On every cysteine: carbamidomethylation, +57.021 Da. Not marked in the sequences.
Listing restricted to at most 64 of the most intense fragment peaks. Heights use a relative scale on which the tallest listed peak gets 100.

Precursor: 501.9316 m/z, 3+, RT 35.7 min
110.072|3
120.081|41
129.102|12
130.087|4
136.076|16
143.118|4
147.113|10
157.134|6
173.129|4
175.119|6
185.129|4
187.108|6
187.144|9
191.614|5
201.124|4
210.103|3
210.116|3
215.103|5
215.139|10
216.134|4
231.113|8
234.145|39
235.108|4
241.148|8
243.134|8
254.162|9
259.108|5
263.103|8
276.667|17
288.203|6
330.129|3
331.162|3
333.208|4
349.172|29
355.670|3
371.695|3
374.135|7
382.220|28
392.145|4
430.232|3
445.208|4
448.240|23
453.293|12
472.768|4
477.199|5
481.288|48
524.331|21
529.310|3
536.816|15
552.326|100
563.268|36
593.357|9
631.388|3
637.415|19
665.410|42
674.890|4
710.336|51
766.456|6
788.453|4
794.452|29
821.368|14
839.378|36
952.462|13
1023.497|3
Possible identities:
  RPQVAIEFDVDSK | almost certain
Molecular formula: C66H106N18O22
Monoisotopic mass: 1502.7729 Da
Error: +0.0 ppm
Intensity explained: 86%
Cleavages seen: 11 of 12
Taxon: Cupriavidus necator
Measured neutral mass: 1502.773 Da
Order taken from the database: R1-P2
Ions assigned: [(120.081, "immonium F"), (129.102, "y1-H2O"), (130.087, "y1-NH3"), (147.113, "y1"), (157.134, "internal AI-CO"), (185.129, "internal AI"), (187.108, "internal DV-CO"), (191.614, "b3++"), (215.103, "internal DV"), (215.139, "internal IE-CO"), (216.134, "y2-H2O"), (234.145, "y2"), (235.108, "internal FD-CO"), (241.148, "b4++"), (243.134, "internal IE"), (254.162, "b2"), (263.103, "internal FD"), (276.667, "b5++"), (330.129, "internal DVD"), (331.162, "y3-H2O"), (333.208, "b6++"), (349.172, "y3"), (355.670, "y6++"), (374.135, "internal EFD-H2O"), (382.220, "b3"), (392.145, "internal EFD"), (430.232, "y4-H2O"), (448.240, "y4"), (453.293, "a4"), (477.199, "internal FDVD"), (481.288, "b4"), (524.331, "a5"), (552.326, "b5"), (563.268, "y5"), (637.415, "a6"), (665.410, "b6"), (710.336, "y6"), (766.456, "a7"), (794.452, "b7"), (821.368, "y7-H2O"), (839.378, "y7"), (952.462, "y8"), (1023.497, "y9")]

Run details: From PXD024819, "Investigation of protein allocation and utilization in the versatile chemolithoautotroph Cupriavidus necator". The sample was taken from Cupriavidus necator H16. Sample conditions: strain: H16 (DSM 428); genome: GCA_000009285.2; material: whole cells; setting: chemostat steady state; medium: minimal medium, ammonium limitation (fructose carbon source); dilution rate: 0.25 per hour. Enzymatic digestion was performed using trypsin. How were the spectra acquired? On Q Exactive HF, using HCD.